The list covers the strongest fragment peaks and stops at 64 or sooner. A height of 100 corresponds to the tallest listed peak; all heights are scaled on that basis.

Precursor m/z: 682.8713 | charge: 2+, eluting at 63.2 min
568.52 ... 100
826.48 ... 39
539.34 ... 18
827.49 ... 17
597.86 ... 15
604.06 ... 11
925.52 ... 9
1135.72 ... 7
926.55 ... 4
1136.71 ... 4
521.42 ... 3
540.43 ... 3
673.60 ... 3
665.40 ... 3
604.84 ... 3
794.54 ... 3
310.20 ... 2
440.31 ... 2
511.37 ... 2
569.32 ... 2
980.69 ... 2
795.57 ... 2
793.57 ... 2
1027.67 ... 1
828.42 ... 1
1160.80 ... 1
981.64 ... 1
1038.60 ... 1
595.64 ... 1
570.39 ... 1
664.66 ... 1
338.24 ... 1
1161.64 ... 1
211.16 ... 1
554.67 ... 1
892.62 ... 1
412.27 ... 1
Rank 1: TGAPIVPMFIYR
Chance of being right: 0.99
Competing matches: none found
Elemental formula: C65H101N15O15S
Monoisotopic mass: 1363.7322 Da
Mass error: -3.1 ppm
Matched intensity: 82%
Bond coverage: 5 of 11
Precursor neutral mass: 1363.728 Da
Residues whose order the peaks leave open: T1-G2, P4-I5, P7-I10, Y11-R12
Peak annotations: b4-NH3 310.20, y2 338.24, b5 440.31, a6 511.37, b6-H2O 521.42, b6 539.34, b6 isotope 540.43, y9++ 568.52, y10++ 604.06, y6 826.48, y6 isotope 827.49, y7 925.52, y7 isotope 926.55, y9 1135.72, y9 isotope 1136.71

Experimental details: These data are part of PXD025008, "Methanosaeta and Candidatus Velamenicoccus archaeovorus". Conditions of this sample: run type: fraction series; organism: Methanosaeta and Candidatus Velamenicoccus archaeovorus (enrichment culture); material: cells; medium: methanogenic medium with limonene as carbon source; extract: 10 000 S pellet (10kS cells); fraction: gel slice 01. Proteins were subjected to digestion with trypsin. Note that the data were acquired on LTQ Orbitrap Velos with CID fragmentation. Fragment tolerance: 0.5 m/z.